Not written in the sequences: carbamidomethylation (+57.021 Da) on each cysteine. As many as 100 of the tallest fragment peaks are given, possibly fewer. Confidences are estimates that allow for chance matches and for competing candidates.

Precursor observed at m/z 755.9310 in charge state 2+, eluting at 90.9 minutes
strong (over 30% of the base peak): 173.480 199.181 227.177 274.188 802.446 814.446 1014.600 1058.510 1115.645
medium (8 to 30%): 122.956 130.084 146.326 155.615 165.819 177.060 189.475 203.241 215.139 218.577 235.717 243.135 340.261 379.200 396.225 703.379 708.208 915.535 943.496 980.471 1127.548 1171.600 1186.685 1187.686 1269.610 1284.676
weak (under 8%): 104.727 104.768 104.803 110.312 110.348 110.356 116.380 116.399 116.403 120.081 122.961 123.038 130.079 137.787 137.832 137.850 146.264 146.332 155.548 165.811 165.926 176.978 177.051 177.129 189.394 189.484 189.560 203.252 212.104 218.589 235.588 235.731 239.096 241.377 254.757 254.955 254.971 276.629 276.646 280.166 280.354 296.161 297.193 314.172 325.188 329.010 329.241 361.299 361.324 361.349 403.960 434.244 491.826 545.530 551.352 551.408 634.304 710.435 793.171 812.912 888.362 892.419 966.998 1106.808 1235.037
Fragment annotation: y2 = 274.188 | y8 = 814.446 | y9 = 943.496 | y10 = 1058.510 | y11 = 1171.600 | y12 = 1284.676 | b2 = 227.177 | b3 = 340.261 | a2 = 199.181
Interpretation: LILLDEPGTGLDVR, probability 90%
Mods: none | Monoisotopic mass: 1509.8403 Da | Intensity explained: 23% | Neutral mass: 1509.847 Da | Residues the ladder does not order: P7-D12, V13-R14

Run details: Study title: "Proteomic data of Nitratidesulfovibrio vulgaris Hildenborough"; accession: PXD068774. Material from Nitratidesulfovibrio vulgaris str. Hildenborough was analysed. Peptides were produced with trypsin as the protease. Spectra were recorded on Orbitrap Fusion using HCD fragmentation.